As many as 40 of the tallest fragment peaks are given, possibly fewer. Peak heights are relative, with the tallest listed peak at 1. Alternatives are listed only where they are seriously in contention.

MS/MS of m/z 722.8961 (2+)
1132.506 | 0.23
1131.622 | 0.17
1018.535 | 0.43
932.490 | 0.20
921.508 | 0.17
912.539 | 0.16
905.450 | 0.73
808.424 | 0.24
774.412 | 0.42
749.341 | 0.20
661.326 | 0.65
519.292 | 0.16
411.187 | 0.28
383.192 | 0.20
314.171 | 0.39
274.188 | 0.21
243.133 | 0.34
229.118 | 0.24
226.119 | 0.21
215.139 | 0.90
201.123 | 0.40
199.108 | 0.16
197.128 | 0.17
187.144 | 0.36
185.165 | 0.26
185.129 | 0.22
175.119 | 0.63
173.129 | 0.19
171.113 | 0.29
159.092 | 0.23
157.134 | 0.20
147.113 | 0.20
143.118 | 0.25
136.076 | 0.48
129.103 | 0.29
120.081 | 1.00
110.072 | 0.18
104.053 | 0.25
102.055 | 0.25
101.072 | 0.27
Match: ELALLMLGQVSDR 99%
Modified residues: none | Calculated mass: 1443.7755 Da | Mass error: +1.5 ppm | Cleavages seen: 7 of 12
Marked peaks:
| m/z | ion |
|---|---|
| 101.072 | Q immonium |
| 102.055 | a1 |
| 104.053 | M immonium |
| 143.118 | int LG-CO |
| 157.134 | int LA-CO |
| 171.113 | int LG |
| 175.119 | y1 |
| 185.129 | int LA |
| 215.139 | a2 |
| 243.133 | b2 |
| 314.171 | b3 |
| 661.326 | y6 |
| 774.412 | y7 |
| 905.450 | y8 |
| 1018.535 | y9 |
| 1131.622 | y10 |

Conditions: Digested with trypsin. Precursors were fragmented using HCD; instrument: Q Exactive.